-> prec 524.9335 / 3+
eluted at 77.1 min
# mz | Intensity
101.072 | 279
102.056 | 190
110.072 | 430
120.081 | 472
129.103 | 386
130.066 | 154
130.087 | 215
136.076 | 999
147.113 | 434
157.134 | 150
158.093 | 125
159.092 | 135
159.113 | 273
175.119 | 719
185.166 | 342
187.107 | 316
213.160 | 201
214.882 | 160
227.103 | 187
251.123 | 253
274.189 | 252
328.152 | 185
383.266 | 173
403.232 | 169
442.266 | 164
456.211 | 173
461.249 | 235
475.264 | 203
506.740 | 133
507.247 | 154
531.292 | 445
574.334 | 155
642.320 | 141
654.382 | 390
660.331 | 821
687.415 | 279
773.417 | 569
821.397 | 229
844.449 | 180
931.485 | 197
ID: VSPETQSAIEQEVR
Estimated confidence: 99%
Calculated mass: 1571.7791 Da
Precursor mass error: -0.3 ppm
Intensity explained: 43%
Cleavages seen: 9 of 13
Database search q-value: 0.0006
Neutral mass: 1571.779 Da
Annotation: 175.119 y1; 274.189 y2; 403.232 y3; 531.292 y4; 660.331 y5; 773.417 y6; 844.449 y7; 931.485 y8; 187.107 b2; 642.320 b6; 158.093 y1-NH3; 159.113 a2; 328.152 internal-PET; 456.211 internal-PETQ; 101.072 imm(Q); 102.056 imm(E)

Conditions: Experimental condition: organism: Gallus gallus; fraction: high-pH fraction 7. Proteins were proteolysed with trypsin. Measured on Q Exactive (HCD).